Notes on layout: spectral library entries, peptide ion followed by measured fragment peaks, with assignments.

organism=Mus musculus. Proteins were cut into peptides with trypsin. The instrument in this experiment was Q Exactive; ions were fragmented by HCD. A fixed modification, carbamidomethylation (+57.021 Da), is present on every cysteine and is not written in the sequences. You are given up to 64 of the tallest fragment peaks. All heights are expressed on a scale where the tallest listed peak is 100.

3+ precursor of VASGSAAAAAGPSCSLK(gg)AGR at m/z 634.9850
* 143.081 <9> <internal AA>
* 143.118 <56> <a2>
* 171.113 <62> <b2>
* 175.118 <9> <y1>
* 214.118 <11> <internal AAA>
* 285.118 <10>
* 303.178 <15> <y3>
* 356.156 <12>
* 358.171 <9>
* 374.165 <9>
* 427.191 <10>
* 443.237 <14>
* 516.240 <13>
* 534.260 <12>
* 545.279 <48> <y9(2+)>
* 573.787 <15> <y10(2+)>
* 587.274 <11>
* 612.742 <14>
* 616.322 <12>
* 625.521 <12>
* 644.830 <19> <y12(2+)>
* 731.333 <17>
* 745.432 <13> <y6>
* 905.456 <13> <y7>
* 992.479 <16> <y8>
* 1089.542 <66> <y9>
* 1146.563 <100> <y10>
* 1217.599 <47> <y11>
* 1288.639 <17> <y12>
* 1359.674 <15> <y13>
Reliability: 99%

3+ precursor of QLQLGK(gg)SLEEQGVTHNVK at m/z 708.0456
* 147.113 <12> <y1>
* 196.143 <10>
* 197.128 <63>
* 201.123 <8> <internal SL>
* 214.155 <72> <a2>
* 215.139 <7>
* 224.138 <12> <b2-18>
* 225.123 <26> <b2-17>
* 242.149 <32> <b2>
* 246.183 <8> <y2>
* 352.197 <12> <b3-18>
* 353.182 <97> <b3-17>
* 360.223 <10> <y3>
* 370.206 <26> <b3>
* 413.250 <10> <internal LGK(gg)>
* 433.227 <8> <y8-17(2+)>
* 465.281 <13> <b4-18>
* 488.744 <9>
* 497.276 <32> <y4>
* 500.282 <9> <internal LGK(gg)S>
* 598.329 <55> <y5>
* 621.659 <9>
* 629.330 <11>
* 671.342 <10>
* 702.043 <49> <parent-18(3+)>
* 731.669 <15>
* 754.421 <100> <y7>
* 758.369 <12>
* 791.909 <10> <y13(2+)>
* 811.415 <9> <y14-18(2+)>
* 817.452 <10>
* 820.421 <82> <y14(2+)>
* 823.003 <9>
* 865.448 <29> <y8-17>
* 876.968 <47> <y15(2+)>
* 882.480 <29> <y8>
* 931.981 <13> <y16-18(2+)>
* 932.476 <23> <y16-17(2+)>
* 1011.516 <35> <y9>
* 1093.600 <13> <b9-18>
* 1140.558 <27> <y10>
* 1253.644 <12> <y11>
* 1340.683 <34> <y12>
* 1495.148 <9>
Reliability: 99%